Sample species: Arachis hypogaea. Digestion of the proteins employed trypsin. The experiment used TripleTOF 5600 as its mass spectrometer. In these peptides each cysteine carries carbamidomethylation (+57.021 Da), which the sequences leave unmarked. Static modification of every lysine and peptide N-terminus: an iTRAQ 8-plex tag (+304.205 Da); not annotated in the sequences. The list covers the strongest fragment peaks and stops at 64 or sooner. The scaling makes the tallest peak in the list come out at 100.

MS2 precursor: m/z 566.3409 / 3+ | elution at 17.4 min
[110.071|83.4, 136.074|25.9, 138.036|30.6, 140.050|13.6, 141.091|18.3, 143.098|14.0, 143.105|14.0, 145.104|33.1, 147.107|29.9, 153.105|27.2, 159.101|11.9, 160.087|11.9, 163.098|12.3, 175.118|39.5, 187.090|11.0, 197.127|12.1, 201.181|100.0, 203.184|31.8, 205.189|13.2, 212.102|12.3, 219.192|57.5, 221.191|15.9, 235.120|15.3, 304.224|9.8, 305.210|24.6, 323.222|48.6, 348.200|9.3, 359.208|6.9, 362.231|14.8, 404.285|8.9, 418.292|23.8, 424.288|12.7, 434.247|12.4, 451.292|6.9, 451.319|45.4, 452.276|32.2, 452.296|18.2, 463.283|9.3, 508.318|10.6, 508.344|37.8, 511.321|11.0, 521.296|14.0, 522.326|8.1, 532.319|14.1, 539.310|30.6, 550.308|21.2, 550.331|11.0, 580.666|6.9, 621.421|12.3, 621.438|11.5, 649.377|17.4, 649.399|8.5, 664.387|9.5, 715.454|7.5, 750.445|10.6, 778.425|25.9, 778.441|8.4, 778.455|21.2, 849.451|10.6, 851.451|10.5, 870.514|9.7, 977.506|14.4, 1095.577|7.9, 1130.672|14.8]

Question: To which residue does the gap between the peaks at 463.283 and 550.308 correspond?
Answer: With a residue mass of 87.032, serine (S) matches the gap of 87.025.

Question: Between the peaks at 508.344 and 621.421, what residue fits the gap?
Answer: The two peaks differ by 113.077; this matches leucine or isoleucine (L/I), residue mass 113.084.

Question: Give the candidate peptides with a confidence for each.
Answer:
1) GTSVEAQVLGK	99%

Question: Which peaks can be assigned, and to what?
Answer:
451.319: y1
508.344: y2
621.421: y3
362.231: b1
463.283: b2
550.308: b3
649.377: b4
778.425: b5
849.451: b6
977.506: b7
1130.672: y8-NH3
522.326: a3
305.210: tag ion

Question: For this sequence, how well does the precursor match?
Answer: The expected m/z is 566.3400, making the error +1.7 ppm.

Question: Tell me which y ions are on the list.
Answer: y1, y2 and y3.

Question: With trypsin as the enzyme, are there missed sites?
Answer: No.